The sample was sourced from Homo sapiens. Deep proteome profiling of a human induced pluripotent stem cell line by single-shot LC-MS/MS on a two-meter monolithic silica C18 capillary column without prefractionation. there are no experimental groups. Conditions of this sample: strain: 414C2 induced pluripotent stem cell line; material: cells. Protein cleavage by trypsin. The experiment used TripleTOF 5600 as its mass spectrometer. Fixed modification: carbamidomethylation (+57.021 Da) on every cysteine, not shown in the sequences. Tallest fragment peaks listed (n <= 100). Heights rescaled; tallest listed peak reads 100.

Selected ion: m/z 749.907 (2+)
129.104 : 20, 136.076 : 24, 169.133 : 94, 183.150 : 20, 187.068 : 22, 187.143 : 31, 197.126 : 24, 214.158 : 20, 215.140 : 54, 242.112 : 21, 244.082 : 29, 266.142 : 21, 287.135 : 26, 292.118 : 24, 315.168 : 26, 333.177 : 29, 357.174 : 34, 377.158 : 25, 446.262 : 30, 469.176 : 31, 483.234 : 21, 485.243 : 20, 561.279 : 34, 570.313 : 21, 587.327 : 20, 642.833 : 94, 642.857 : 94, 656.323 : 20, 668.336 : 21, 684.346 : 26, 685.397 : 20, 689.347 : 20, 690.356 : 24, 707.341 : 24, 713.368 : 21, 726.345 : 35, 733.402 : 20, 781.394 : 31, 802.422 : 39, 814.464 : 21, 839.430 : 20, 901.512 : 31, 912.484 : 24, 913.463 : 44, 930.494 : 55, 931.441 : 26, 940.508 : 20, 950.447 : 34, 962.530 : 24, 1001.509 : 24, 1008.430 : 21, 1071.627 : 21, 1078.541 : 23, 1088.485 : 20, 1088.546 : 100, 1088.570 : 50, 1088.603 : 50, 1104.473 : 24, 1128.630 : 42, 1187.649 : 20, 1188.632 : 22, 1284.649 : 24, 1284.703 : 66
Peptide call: LTPVSAQLQDIEGK
Confidence: 0.99
Mods: none; Molecular formula: C65H111N17O23; Backbone bonds with an ion: 10 of 13; Source protein: Cytochrome P450 20A1 (CYP20A1, Q6UW02); Species: Homo sapiens; Stretches of unproven order: L1-T2, E12-K14
Peak annotations: {"y3": 333.177, "y4": 446.262, "y5": 561.279, "y6": 689.347, "y7": 802.422, "y8": 930.494, "y9": 1001.509, "y10": 1088.546, "y11": 1187.649, "y12": 1284.703, "y12(2+)": 642.833, "b2": 215.140, "y1-18": 129.104, "y3-18": 315.168, "y8-18": 912.484, "y8-17": 913.463, "b2-18": 197.126, "a2": 187.143, "internal SAQ": 287.135, "internal LQD": 357.174}